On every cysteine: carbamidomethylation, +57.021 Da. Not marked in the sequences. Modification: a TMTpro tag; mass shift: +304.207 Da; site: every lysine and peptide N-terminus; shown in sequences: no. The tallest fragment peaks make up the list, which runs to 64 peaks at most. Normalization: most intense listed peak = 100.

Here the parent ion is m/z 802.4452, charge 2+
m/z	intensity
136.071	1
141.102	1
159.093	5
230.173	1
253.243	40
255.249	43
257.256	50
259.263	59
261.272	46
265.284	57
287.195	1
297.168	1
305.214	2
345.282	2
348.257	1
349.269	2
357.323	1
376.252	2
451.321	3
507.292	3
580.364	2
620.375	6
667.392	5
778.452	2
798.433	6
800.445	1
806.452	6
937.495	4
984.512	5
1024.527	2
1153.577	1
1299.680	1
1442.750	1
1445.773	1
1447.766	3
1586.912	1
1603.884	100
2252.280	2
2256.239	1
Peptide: AMLWMSEK, probability 90%
Modified residues: only the fixed ones; Molecular formula: C60[13C]14H120N12[15N]4O18S2; Error: -0.0 ppm; Bond coverage: 7 of 7; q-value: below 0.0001
Labelled peaks:
- 159.093: immonium W
- 305.214: whole tag
- 348.257: a1
- 376.252: b1
- 451.321: y1
- 507.292: b2
- 580.364: y2
- 620.375: b3
- 667.392: y3
- 798.433: y4
- 806.452: b4
- 937.495: b5
- 984.512: y5
- 1024.527: b6
- 1153.577: b7
- 1603.884: p

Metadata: Derived from Cricetulus griseus. Conditions of this sample: run type: fraction series; strain: CHO-K1 GS; material: cells; extract: tryptic peptides, high pH reversed-phase fraction; fraction: fraction 4. Protease: trypsin. Data were collected on timsTOF Pro.